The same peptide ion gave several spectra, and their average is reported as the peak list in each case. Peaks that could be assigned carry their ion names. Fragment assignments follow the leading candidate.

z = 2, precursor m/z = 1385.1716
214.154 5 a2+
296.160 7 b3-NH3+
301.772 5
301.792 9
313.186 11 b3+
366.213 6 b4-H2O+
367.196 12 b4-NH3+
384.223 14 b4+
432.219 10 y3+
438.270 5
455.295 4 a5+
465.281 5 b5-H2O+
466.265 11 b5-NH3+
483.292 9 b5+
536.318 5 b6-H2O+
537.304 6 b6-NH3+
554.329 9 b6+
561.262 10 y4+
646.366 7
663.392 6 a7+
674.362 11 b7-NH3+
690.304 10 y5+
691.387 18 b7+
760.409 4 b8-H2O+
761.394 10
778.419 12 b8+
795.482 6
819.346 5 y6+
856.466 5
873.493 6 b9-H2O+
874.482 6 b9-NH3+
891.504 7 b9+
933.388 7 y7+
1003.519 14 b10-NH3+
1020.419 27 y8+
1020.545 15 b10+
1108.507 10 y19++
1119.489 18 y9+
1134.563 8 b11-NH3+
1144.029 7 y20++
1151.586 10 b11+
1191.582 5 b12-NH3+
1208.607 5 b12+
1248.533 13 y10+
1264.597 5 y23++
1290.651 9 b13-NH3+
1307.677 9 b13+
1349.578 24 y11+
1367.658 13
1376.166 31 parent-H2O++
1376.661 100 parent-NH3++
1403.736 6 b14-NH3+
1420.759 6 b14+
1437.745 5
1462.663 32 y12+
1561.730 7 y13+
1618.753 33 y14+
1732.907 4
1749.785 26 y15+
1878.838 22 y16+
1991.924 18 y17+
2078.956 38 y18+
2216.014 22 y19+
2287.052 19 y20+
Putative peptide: QLAAVAHSLEMGVLTEVSNEEEQER (confidence 0.99)
Modifications: none | Calculated mass: 2768.3287 Da | Intensity explained: 92% | Cleavages seen: 21 of 24 | Source protein: Tryptophan biosynthesis protein TrpCF (trpC, P00909) | Taxon: Escherichia coli | Residues the ladder does not order: Q1-L2, Q23-R25

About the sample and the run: The material is from Escherichia coli. Dissociation method: HCD.